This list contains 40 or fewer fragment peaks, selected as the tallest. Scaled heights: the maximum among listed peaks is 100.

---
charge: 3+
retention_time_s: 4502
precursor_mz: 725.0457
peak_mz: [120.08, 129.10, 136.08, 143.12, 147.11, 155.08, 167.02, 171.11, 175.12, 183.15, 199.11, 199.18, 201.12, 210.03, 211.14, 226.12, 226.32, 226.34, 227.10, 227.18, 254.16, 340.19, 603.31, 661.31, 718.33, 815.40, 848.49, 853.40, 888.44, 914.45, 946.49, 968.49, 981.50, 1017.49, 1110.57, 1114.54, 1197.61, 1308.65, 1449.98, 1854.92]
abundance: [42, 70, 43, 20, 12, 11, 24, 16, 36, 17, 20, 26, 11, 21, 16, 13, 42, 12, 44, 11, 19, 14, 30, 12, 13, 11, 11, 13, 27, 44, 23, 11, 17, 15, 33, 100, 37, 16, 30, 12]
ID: AVGKDNFTLIPEGIN[Deamidated]GIEER (0.90)
Modified residues: deamidation on N15
Precursor mass error: +4.1 ppm
Matched intensity: 32%
Source protein: Dihydropyrimidinase-related protein 4 (Dpysl4, Q62951)
Residues: 334-353
Taxon: Rattus norvegicus
Order taken from the database: A1-V2, G3-I10, G13-I14, G16-E19
What each peak is: 120.08 immonium F; 143.12 a2; 171.11 b2; 175.12 y1; 340.19 internal IPE; 603.31 y5; 718.33 y6; 815.40 b8-H2O; 888.44 y8; 1017.49 y9; 1114.54 y10

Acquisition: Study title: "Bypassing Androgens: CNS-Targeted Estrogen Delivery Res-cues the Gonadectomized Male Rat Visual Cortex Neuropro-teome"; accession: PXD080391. This one is from Rattus norvegicus. Conditions of this sample: strain: Brown Norway; material: visual cortex. Proteolysis: trypsin. Analysis was carried out on Orbitrap Exploris 480.